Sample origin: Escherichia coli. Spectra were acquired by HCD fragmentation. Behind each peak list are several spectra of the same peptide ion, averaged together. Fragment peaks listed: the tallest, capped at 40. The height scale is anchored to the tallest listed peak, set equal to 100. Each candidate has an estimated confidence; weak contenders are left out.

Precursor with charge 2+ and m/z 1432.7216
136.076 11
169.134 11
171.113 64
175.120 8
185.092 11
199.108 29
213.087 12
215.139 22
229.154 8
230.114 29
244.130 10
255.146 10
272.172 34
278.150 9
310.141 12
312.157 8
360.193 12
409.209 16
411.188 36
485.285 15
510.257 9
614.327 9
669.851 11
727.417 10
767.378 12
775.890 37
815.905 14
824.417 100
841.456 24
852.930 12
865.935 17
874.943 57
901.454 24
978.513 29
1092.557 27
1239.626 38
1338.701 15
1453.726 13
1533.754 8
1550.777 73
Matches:
- M(ox)DRALDILTATPPDVFNHNLENVPR, probability 0.99
PTMs: oxidation on M1 | Backbone bonds with an ion: 14 of 24 | Source protein: Lipoyl synthase (lipA, P60716) | Protein positions: 176-200 | Species: Escherichia coli
Matched peaks:
136.076 11 none
169.134 11 none
171.113 64 internal TP-CO
175.120 8 y1
185.092 11 internal PD-CO
199.108 29 internal TP
213.087 12 internal PD
215.139 22 internal LT
229.154 8 none
230.114 29 none
244.130 10 none
255.146 10 y2-NH3
272.172 34 y2
278.150 9 none
310.141 12 internal PPD
312.157 8 internal PDV
360.193 12 none
409.209 16 internal PPDV
411.188 36 internal TPPD
485.285 15 y4
510.257 9 none
614.327 9 y5
669.851 11 none
727.417 10 y6
767.378 12 y13-NH3²⁺
775.890 37 y13²⁺
815.905 14 y14-NH3²⁺
824.417 100 y14²⁺
841.456 24 y7
852.930 12 none
865.935 17 y15-H2O²⁺
874.943 57 y15²⁺
901.454 24 y16-H2O²⁺
978.513 29 y8
1092.557 27 y9
1239.626 38 y10
1338.701 15 y11
1453.726 13 y12
1533.754 8 y13-NH3
1550.777 73 y13